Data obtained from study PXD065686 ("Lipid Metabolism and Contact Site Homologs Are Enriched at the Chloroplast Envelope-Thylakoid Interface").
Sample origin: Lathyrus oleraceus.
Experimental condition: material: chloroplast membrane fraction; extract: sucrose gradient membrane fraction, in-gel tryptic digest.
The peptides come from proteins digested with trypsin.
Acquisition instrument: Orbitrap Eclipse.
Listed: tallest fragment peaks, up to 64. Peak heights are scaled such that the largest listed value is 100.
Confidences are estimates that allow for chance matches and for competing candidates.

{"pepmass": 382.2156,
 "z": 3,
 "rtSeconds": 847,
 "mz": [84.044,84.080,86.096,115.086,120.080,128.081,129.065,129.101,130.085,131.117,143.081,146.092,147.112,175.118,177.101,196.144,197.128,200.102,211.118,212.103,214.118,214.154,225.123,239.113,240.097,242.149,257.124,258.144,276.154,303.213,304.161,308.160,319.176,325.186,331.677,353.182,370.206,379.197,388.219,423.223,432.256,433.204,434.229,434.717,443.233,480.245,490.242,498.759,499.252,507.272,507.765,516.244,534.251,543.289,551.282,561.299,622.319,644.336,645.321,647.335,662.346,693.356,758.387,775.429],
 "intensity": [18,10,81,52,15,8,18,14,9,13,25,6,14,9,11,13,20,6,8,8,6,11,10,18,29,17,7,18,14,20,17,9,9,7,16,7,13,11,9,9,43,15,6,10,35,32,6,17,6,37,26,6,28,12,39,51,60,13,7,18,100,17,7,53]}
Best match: IQQLTEERK - 99%
Mods: none
Backbone bonds with an ion: 7 of 8
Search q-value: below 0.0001
Order taken from the database: I1-Q2
Peak identities: y1 147.112; y2 303.213; y3 432.256; y4 561.299; y5 662.346; y5++ 331.677; y6 775.429; y6++ 388.219; b2 242.149; b3 370.206; y1-H2O 129.101; y1-NH3 130.085; y4-H2O 543.289; y5-H2O 644.336; y5-NH3 645.321; y8-H2O++ 507.272; y8-NH3++ 507.765; b2-NH3 225.123; b3-NH3 353.182; a2 214.154; internal QQ 257.124; internal TEER 516.244; E-H2O immonium 84.044; K-NH3 immonium 84.080; L/I immonium 86.096